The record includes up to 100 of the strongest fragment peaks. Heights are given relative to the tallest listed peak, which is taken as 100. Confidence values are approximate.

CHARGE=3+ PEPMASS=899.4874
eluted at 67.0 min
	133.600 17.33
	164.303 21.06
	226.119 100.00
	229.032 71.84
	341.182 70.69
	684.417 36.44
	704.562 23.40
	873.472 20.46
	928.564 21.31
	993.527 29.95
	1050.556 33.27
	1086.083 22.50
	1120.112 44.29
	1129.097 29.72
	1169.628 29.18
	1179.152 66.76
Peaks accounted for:
  341.182 y3+
  684.417 b6+
  993.527 b20++
  1129.097 b23++
  226.119 y2-H2O+
  1120.112 b23-H2O++
  1169.628 b24-H2O++
Suggested sequence: KRATVQPPPQAAGSSNQPGLLASVPQP, probability 0.60
Neutral mass: 2695.440 Da

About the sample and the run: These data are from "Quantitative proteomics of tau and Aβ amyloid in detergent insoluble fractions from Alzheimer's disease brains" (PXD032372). Sample from Homo sapiens. Experimental condition: material: frontal cortex; clinical group: Alzheimer's disease. Proteins were cut into peptides with Lys-N. The instrument in this experiment was Orbitrap Eclipse; ions were fragmented by HCD.